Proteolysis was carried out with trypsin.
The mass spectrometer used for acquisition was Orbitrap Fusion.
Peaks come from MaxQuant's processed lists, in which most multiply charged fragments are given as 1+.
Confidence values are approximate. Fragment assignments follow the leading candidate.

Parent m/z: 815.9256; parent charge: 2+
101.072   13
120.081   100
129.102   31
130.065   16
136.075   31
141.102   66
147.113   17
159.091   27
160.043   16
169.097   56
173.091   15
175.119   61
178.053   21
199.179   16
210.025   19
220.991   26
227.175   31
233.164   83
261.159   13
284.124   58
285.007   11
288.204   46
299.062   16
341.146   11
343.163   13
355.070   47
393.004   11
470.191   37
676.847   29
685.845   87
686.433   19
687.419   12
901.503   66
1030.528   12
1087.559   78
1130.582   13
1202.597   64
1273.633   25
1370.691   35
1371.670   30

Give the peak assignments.
m/z 120.081: immonium F
m/z 685.845: y13^2+
m/z 233.164: a2
m/z 1087.559: y10
m/z 141.102: int. PA-CO
m/z 901.503: y8
m/z 1202.597: y11
m/z 175.119: y1
m/z 284.124: int. PAD
m/z 169.097: int. PA
m/z 288.204: y2
m/z 1370.691: y13
m/z 676.847: y13-H2O^2+
m/z 1273.633: y12
m/z 101.072: immonium Q
m/z 261.159: b2
m/z 341.146: int. PADG

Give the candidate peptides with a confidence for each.
FLPADGESQGELVLR
Estimated confidence: near certain, 99%

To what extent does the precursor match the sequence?
Using the theoretical m/z of 815.9254, one obtains an error of +0.3 ppm.

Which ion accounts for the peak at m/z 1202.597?
m/z: 1202.597 | Ion: y11 | Description: the last 11 residues (DGESQGELVLR), charge 1+